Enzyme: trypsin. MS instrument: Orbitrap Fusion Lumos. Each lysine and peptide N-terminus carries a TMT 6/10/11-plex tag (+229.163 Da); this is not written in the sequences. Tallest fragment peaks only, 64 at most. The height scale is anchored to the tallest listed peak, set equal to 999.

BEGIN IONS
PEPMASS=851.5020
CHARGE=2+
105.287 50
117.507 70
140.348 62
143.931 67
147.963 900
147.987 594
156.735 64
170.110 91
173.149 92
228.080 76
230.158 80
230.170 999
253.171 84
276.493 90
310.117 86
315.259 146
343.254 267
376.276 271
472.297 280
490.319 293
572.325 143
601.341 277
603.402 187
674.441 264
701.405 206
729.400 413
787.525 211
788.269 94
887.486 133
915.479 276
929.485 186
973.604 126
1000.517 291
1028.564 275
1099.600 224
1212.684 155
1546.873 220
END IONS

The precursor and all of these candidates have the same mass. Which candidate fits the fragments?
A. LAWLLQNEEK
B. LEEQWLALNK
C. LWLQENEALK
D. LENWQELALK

The answer is B.

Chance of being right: 99%
Identified fragments: 376.276 [y1], 490.319 [y2], 603.402 [y3], 674.441 [y4], 787.525 [y5], 973.604 [y6], 343.254 [b1], 472.297 [b2], 601.341 [b3], 729.400 [b4], 915.479 [b5], 1028.564 [b6], 1099.600 [b7], 1212.684 [b8], 315.259 [a1], 701.405 [a4], 887.486 [a5], 230.170 [tag ion]